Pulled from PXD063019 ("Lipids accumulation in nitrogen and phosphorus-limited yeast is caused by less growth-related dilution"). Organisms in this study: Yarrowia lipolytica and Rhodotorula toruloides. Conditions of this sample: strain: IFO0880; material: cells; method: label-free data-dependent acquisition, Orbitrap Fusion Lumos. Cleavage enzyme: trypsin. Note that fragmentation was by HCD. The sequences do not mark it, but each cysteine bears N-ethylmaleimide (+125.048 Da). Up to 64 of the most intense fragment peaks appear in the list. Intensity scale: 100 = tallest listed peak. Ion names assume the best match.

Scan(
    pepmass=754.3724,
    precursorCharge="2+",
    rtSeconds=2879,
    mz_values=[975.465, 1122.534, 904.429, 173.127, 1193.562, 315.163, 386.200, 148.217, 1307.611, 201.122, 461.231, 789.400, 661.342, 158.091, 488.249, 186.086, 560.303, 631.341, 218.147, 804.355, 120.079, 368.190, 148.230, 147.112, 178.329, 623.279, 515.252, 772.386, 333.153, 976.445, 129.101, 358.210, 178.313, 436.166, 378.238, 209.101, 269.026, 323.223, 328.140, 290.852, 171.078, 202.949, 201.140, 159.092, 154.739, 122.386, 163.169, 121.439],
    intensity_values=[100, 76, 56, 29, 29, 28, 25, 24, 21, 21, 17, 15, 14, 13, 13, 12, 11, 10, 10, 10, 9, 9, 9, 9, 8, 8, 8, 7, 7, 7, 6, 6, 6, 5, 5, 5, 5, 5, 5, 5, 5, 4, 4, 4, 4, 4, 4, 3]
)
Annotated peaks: 120.079 imm F, 129.101 y1-18, 147.112 y1, 158.091 int NA-28, 159.092 int NA-28 isotope, 173.127 a2, 186.086 int NA, 201.122 b2, 218.147 y2, 315.163 b3, 333.153 int NAF, 368.190 b4-18, 386.200 b4, 461.231 y4, 515.252 b5-18, 560.303 y5, 661.342 y6, 789.400 y7, 904.429 y8, 975.465 y9, 1122.534 y10, 1193.562 y11, 1307.611 y12
Peptide matches: {"SLNAFADQTVQDAK": "99%"}
Precursor error: -0.8 ppm
Backbone bonds with an ion: 11 of 13
Specificity: one end was not made by the enzyme
Order taken from the database: S1-L2, Q11-D12